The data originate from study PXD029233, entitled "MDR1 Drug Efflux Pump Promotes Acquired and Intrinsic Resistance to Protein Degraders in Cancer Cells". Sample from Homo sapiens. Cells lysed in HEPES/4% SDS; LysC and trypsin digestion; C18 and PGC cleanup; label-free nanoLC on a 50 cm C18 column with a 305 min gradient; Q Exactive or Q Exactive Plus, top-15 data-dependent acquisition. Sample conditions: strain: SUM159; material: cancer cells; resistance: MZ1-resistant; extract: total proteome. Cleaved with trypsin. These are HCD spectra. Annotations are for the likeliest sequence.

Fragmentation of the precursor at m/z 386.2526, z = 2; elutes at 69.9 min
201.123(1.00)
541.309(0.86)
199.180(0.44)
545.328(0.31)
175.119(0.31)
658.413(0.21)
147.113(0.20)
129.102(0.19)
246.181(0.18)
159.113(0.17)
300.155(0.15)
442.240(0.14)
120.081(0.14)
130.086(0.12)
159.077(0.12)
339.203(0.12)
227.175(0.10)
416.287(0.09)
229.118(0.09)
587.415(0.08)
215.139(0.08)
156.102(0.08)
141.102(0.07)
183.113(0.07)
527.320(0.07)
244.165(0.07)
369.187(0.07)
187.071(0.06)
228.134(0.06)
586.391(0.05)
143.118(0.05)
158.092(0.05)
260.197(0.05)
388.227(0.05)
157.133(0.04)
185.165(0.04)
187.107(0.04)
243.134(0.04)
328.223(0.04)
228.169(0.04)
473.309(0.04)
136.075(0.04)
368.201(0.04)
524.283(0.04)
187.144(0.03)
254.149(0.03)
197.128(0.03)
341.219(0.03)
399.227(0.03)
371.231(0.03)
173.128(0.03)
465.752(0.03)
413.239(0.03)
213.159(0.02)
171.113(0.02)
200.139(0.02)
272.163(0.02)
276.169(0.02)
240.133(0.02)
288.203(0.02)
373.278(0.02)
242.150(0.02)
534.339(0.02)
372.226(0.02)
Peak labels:
* 129.102 = y(1)-18
* 130.086 = y(1)-17
* 147.113 = y(1)
* 199.180 = a(2)
* 227.175 = b(2)
* 228.169 = y(2)-18
* 246.181 = y(2)
* 300.155 = internal LEG
* 328.223 = a(3)
* 413.239 = b(4)
* 416.287 = y(4)
* 527.320 = y(5)-18
* 545.328 = y(5)
* 658.413 = y(6)
Plausible peptides:
  LLEGIVK (98%)
Modifications: none
Formula: C36H66N8O10
Theoretical neutral mass: 770.4902 Da
Error: +0.6 ppm
Explained intensity: 32%
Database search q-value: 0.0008
Order not fixed by the main ion series: none